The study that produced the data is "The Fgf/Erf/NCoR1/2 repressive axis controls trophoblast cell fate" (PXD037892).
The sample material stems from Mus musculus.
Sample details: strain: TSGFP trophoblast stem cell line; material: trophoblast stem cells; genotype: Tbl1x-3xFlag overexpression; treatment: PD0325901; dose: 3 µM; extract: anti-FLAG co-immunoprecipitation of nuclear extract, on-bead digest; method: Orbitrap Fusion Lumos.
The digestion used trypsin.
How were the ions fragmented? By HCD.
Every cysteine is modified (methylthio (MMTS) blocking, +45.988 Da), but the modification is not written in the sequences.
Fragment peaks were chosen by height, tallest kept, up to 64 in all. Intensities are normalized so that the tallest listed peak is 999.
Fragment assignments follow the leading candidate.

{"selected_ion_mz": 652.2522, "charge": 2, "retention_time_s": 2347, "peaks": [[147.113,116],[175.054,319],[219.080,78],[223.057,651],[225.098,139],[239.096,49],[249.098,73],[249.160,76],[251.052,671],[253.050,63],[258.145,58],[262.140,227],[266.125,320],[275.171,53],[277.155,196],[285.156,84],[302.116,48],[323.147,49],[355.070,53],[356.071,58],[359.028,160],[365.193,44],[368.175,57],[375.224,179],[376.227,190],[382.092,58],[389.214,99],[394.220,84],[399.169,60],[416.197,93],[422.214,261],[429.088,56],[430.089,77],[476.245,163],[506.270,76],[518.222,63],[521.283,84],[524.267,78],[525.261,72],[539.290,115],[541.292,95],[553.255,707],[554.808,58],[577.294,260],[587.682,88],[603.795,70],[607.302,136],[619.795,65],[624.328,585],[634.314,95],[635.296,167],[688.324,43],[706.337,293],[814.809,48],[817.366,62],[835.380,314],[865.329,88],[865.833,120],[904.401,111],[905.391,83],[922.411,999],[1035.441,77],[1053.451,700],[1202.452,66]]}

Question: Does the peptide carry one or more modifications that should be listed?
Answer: None to report.

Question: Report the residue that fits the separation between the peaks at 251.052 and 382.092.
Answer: The gap amounts to 131.040; the matching residue is methionine (M) at residue mass 131.040.

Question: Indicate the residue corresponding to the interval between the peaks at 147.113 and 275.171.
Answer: The spacing comes out at 128.058. That corresponds to glutamine (Q), residue mass 128.059.

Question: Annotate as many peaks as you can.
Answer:
922.411: y8
1053.451: y9
251.052: b2
223.057: a2
835.380: y7
706.337: y6
577.294: y5
476.245: y4
147.113: y1
904.401: y8-H2O
389.214: y3
905.391: y8-NH3
219.080: int. MS
1035.441: y9-H2O
1202.452: y10
518.222: y9-H2O++
817.366: y7-H2O
258.145: y2-NH3
382.092: b3
275.171: y2
688.324: y6-H2O

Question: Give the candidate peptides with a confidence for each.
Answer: TCMSEETSNQK - secure

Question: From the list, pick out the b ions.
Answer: b2 and b3.

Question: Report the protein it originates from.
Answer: Vascular endothelial zinc finger 1 (Vezf1, Q9Z162), residues 326 to 336.

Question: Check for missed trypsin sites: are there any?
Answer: Missed cleavages: none.

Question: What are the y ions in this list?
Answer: y1, y2, y3, y4, y5, y6, y7, y8, y9 and y10.